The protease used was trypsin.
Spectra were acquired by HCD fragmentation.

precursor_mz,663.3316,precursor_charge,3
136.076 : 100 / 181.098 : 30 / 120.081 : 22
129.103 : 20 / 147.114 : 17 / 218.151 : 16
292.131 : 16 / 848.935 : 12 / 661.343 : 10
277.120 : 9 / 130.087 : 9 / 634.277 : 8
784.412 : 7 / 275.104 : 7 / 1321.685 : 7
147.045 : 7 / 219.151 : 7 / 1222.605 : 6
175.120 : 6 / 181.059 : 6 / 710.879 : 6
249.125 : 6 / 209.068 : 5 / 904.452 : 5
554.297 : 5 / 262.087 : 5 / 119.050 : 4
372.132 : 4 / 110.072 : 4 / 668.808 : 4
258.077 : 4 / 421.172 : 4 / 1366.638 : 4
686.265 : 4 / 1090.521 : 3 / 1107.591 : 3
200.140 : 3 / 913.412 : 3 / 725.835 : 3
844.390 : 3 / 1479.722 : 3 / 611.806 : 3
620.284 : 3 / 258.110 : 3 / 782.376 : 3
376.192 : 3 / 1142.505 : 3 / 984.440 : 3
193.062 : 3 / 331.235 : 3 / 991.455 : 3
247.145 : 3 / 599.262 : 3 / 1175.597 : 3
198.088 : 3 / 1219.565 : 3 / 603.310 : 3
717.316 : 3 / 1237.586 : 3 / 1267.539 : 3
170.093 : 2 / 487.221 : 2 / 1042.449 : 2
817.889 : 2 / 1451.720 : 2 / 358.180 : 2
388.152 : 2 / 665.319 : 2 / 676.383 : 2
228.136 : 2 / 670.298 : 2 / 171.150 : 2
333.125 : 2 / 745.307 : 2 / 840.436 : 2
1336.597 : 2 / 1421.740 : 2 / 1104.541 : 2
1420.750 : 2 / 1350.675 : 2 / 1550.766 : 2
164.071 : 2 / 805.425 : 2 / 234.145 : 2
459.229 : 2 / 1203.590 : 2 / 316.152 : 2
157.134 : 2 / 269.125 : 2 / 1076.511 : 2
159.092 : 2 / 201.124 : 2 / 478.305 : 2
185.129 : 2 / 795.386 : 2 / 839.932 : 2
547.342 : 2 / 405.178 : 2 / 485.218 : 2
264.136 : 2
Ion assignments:
ion	m/z
y1	147.114
y2	218.151
y3	331.235
y4	478.305
y9	1107.591
y9 2+	554.297
y10	1222.605
y10 2+	611.806
y11	1321.685
y11 2+	661.343
y12	1420.750
y12 2+	710.879
y13 2+	784.412
y14 2+	848.935
b2	292.131
b3	421.172
y1-H2O	129.103
y1-NH3	130.087
y2-H2O	200.140
y2-NH3	201.124
y14-H2O 2+	839.932
y15-NH3 2+	904.452
b2-NH3	275.104
a2	264.136
IA-CO internal	157.134
IA internal	185.129
FV-CO internal	219.151
FV internal	247.145
EF-CO internal	249.125
QE internal	258.110
EF internal	277.120
EFV-H2O internal	358.180
EFV internal	376.192
QEF internal	405.178
imm(F)	120.081
imm(Y)	136.076
y14-H2O 2+ isotope	840.436
Proposed sequence: YQEFVVDSEREQFIAK
Estimated confidence: 0.99
Lower-ranked matches: nothing close
Modified residues: none; Molecular formula: C90H134N22O29; Theoretical neutral mass: 1986.9687 Da; Intensity explained: 61%; Bonds covered: 10 of 15; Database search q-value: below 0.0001; Order not shown by the fragments: Y1-Q2, S8-Q12